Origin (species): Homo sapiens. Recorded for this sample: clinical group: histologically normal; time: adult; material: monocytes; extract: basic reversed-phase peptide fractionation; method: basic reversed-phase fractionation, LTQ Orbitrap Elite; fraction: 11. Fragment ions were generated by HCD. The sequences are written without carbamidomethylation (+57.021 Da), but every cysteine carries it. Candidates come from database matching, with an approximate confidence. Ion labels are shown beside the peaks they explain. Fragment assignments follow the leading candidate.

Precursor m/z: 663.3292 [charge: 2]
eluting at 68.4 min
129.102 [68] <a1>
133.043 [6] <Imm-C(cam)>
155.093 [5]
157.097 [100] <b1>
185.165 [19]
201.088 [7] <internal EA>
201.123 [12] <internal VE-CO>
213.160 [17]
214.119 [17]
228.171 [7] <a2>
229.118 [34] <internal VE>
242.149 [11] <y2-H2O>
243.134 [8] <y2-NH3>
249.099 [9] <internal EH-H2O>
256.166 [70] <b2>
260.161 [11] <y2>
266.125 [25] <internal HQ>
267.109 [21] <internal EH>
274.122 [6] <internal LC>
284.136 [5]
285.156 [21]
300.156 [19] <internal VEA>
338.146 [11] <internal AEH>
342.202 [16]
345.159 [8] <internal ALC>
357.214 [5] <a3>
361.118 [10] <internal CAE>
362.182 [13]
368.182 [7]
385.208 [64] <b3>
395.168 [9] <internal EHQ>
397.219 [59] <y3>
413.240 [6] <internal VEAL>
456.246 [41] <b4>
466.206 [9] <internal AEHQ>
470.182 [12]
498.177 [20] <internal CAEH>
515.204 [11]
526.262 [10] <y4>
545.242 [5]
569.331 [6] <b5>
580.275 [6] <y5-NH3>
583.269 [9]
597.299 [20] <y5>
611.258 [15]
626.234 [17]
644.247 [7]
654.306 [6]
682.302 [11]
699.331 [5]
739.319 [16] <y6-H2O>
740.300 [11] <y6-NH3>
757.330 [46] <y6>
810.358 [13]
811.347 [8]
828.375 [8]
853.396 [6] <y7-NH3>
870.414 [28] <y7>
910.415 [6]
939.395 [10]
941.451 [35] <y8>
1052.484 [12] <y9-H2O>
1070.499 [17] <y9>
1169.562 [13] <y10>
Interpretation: (+43.01)-LVEALCAEHQI
Reliability: 0.99
Alternatives: none
Mods: carbamylation on the N-terminus | Formula: C56H92N16O19S | Theoretical neutral mass: 1324.6445 Da | Precursor mass error: -0.5 ppm | Matched intensity: 77% | From protein: Small ribosomal subunit protein eS12 (RPS12, P25398)